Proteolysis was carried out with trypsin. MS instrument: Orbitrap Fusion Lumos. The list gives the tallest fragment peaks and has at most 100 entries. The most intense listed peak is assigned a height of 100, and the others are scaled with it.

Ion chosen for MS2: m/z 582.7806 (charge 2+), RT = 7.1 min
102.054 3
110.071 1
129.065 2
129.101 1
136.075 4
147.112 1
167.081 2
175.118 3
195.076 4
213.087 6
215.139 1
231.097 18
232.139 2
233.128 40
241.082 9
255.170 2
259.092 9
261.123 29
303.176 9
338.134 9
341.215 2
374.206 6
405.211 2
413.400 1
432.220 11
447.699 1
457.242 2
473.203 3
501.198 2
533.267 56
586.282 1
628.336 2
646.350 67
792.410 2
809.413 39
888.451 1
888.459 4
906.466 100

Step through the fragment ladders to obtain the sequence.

Precursor m/z 582.7806 at 2+ works out to 1163.547 Da neutral mass.

Series: y; read from: C-terminus; start: water plus a proton (19.018):
y1 175.118: +156.100 = R
y2 232.139: +57.021 = G
y3 303.176: +71.037 = A
y4 432.220: +129.044 = E
y5 533.267: +101.047 = T
y6 646.350: +113.083 = L/I
y7 809.413: +163.063 = Y
y8 906.466: +97.053 = P
Interval from the last y ion to the full peptide (MH+): 258.09 = tentatively E + E

The steps fix {258.09}PYLTEAGR, where a mass stands for residues that they leave open. Each L may be isoleucine.

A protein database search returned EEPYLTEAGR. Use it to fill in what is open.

EE accounts for the 258.09 gap (calc. 258.085).
Calculated mass 1163.546 Da; observed 1163.547 Da.

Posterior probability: 99%
Marked peaks: y1 (175.118), y2 (232.139), y3 (303.176), y4 (432.220), y5 (533.267), y6 (646.350), y7 (809.413), y7²⁺ (405.211), y8 (906.466), b2 (259.092), y6-H2O (628.336), y8-H2O (888.459), b2-H2O (241.082), b3-H2O (338.134), b4-H2O (501.198), a1 (102.054), a2 (231.097), internal-AG (129.065), internal-LT (215.139), internal-PY-CO (233.128), internal-PY (261.123), internal-PYL (374.206), Y immonium (136.075)